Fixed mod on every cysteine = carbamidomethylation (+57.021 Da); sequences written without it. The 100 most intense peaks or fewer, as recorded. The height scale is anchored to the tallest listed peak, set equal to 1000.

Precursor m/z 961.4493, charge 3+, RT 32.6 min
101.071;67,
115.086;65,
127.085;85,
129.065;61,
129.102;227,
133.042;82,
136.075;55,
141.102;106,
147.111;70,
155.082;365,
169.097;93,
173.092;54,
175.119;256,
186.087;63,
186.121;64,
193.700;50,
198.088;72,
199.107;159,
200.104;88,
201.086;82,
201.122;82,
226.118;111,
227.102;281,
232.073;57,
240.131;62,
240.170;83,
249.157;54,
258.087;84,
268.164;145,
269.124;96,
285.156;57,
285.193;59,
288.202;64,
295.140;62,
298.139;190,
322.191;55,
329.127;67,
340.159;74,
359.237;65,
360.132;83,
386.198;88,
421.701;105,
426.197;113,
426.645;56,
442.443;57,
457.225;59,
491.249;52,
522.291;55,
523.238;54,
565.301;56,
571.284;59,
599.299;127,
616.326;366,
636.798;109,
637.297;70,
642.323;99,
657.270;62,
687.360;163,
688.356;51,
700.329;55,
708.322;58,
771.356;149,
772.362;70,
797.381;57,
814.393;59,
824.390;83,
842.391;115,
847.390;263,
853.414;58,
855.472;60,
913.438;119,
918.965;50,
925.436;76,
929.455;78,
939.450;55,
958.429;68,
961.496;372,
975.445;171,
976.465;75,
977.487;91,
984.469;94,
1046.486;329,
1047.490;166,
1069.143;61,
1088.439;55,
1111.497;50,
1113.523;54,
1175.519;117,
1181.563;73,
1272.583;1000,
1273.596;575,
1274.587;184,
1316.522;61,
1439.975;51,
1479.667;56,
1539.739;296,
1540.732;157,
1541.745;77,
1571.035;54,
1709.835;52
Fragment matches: y1 (175.119), y2 (288.202), y3 (359.237), y5 (616.326), y6 (687.360), y7 (847.390), y8 (975.445), y9 (1046.486), y10 (1175.519), y11²⁺ (636.798), y14 (1539.739), b2 (129.065), b4 (386.198), b7 (571.284), b8 (642.323), b9 (771.356), b10 (842.391), b10²⁺ (421.701), b11 (913.438), b11²⁺ (457.225), b12 (984.469), b14 (1272.583), y5-NH3 (599.299), y8-NH3 (958.429), y18-H2O²⁺ (976.465), b3-NH3 (240.131), b10-H2O (824.390), b17-H2O (1479.667), b18-NH3²⁺ (797.381), a2 (101.071), PG-CO internal (127.085), AP-CO internal (141.102), PG internal (155.082), AP internal (169.097), EA-CO internal (173.092), AGG internal (186.087), GK internal (186.121), PE-CO internal (199.107), AQ internal (200.104), EA internal (201.086), APG internal (226.118), PE internal (227.102), CA internal (232.073), PGL internal (268.164), PEA internal (298.139), CAP internal (329.127), AQC internal (360.132), PEAQ internal (426.197), PGLPEA internal (565.301), C(cam) immonium (133.042), y11²⁺ isotope (637.297), b9 isotope (772.362), y9 isotope (1047.490), b14 isotope (1273.596), y14 isotope (1540.732), y14 2nd isotope (1541.745)
Proposed sequence: AGKEAGGAEAAAQCAPGLPEAQCAPCALR (0.99)
Modifications: only the fixed ones; Formula: C117H192N38O41S3; Precursor mass error: -0.3 ppm; Bond coverage: 20 of 28; Neutral mass: 2881.326 Da

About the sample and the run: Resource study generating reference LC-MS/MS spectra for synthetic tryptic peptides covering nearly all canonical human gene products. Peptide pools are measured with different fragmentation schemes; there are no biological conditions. Sample conditions: run type: standard. Dissociation method: HCD. Material: synthetic peptides.